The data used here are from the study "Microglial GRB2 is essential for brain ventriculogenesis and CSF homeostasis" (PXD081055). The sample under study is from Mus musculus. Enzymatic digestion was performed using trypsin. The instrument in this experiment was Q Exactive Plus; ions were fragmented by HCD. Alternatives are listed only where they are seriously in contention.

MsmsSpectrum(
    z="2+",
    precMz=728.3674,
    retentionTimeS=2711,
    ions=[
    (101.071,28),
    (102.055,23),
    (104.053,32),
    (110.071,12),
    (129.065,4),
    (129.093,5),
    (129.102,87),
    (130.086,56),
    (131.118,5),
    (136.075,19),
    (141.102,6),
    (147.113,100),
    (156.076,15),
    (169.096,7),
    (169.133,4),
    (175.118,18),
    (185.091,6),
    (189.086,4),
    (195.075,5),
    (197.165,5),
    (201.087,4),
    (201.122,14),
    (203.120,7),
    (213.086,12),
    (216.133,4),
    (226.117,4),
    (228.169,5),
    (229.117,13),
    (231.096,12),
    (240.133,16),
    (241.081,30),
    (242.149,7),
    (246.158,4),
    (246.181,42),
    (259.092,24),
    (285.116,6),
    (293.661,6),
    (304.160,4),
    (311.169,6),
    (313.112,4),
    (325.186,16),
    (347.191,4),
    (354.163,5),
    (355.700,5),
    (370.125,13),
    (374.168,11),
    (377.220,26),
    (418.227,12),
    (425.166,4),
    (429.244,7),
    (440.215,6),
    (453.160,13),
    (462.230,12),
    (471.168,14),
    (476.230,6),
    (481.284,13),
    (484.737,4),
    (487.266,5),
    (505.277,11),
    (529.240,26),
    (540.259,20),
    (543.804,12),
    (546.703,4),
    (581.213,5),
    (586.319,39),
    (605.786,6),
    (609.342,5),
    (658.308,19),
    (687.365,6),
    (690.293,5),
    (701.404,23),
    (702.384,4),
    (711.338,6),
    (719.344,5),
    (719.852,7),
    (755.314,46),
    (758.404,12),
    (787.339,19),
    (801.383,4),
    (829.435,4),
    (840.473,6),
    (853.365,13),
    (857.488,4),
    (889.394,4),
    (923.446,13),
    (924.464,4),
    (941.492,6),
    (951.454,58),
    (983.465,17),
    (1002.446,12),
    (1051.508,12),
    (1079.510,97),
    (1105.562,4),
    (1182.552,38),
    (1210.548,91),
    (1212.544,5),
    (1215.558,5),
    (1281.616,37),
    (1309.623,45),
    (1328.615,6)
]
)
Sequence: (-17.03)-QEETQRPVQMVK (99%)
Molecular formula: C61H102N18O21S | Theoretical neutral mass: 1454.7188 Da | Mass error: +1.0 ppm | Explained intensity: 64% | Backbone bonds with an ion: 8 of 11 | Species: Mus musculus | Neutral mass: 1454.720 Da | Residues the ladder does not order: Q1-E2, Q5-R6, P7-V8
Ion assignments: imm(Q) 101.071, imm(E) 102.055, imm(M) 104.053, y1-H2O 129.102, y1-NH3 130.086, y1 147.113, a2 213.086, y2-H2O 228.169, int. ET 231.096, b2 241.081, y2 246.181, int. EE 259.092, int. PVQ 325.186, b3 370.125, y3 377.220, b4-H2O 453.160, b4 471.168, b8 2+ 476.230, int. QRPV 481.284, y4-H2O 487.266, y4 505.277, b9 2+ 540.259, y9 2+ 543.804, b5-H2O 581.213, b10 2+ 605.786, y6 701.404, precursor-NH3 2+ 719.852, y7-NH3 840.473, b8 951.454, a9 1051.508, b9 1079.510, a10 1182.552, b10 1210.548, a11 1281.616, b11 1309.623